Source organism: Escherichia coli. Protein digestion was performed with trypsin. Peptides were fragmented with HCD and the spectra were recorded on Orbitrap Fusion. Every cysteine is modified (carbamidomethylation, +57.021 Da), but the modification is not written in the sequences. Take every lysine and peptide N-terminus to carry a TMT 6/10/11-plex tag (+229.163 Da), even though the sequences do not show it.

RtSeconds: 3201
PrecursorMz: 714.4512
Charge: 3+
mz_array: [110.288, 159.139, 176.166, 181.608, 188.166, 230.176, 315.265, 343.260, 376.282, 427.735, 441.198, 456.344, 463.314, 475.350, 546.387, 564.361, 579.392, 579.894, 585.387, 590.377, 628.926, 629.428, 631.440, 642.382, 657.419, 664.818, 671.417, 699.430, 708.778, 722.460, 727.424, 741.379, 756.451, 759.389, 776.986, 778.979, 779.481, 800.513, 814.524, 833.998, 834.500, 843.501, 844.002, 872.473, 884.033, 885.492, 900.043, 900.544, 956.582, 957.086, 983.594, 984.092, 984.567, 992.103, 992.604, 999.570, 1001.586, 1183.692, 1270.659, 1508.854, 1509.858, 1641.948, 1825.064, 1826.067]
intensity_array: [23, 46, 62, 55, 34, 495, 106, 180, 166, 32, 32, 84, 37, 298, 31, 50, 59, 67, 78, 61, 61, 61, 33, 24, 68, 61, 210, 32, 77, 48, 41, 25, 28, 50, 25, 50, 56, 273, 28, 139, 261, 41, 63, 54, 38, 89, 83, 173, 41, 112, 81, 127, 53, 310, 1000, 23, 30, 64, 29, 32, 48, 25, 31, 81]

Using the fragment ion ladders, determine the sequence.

At charge 3+, a precursor m/z of 714.4512 gives a neutral mass of 2140.332 Da.

The y-ion series, read from the C-terminus, with a start of 19.018 (water plus a proton):
y1 376.282: +357.264 = K(+229.16)
y2 475.350: +99.068 = V
y3 590.377: +115.027 = D
y5 800.513: +210.136 = a gap, perhaps L/I + P
Whole peptide (MH+) minus the last y ion: 1340.83 = a gap of unknown composition

b series, read from the N-terminus, beginning at a proton (1.007):
b1 343.260: +342.253 = L/I with the terminal +229.16
b2 456.344: +113.084 = L/I
b3 585.387: +129.043 = E
b4 699.430: +114.043 = N
b5 756.451: +57.021 = G
b6 885.492: +129.041 = E
b7 984.567: +99.075 = V

Between the cleavages of b 984.567 and y 800.513, by the precursor mass: 357.27 = K(+229.16)

Reading, N- to C-terminus: LLENGEVK[210.136 Da]DVK (unresolved stretches are given as masses). Leu and Ile weigh the same, so both are written L.

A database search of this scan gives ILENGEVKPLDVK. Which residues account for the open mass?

210.136 = PL (calculated 210.137)
The whole peptide comes to 2140.308 Da, against 2140.332 measured.

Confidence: high
Matched peaks:
mz,ion
315.27,a1
343.26,b1
376.28,y1
456.34,b2
475.35,y2
579.39,y6 2+
579.89,y6 2+ M+1
585.39,b3
590.38,y3
628.93,y7 2+
629.43,y7 2+ M+1
671.42,b8 2+
699.43,b4
708.78,precursor-NH3 3+
756.45,b5
778.98,y10 2+
779.48,y10 2+ M+1
800.51,y5
834.00,b11 2+
834.50,y11-H2O 2+
843.50,y11 2+
844.00,y11 2+ M+1
885.49,b6
900.04,y12 2+
900.54,y12 2+ M+1
984.57,b7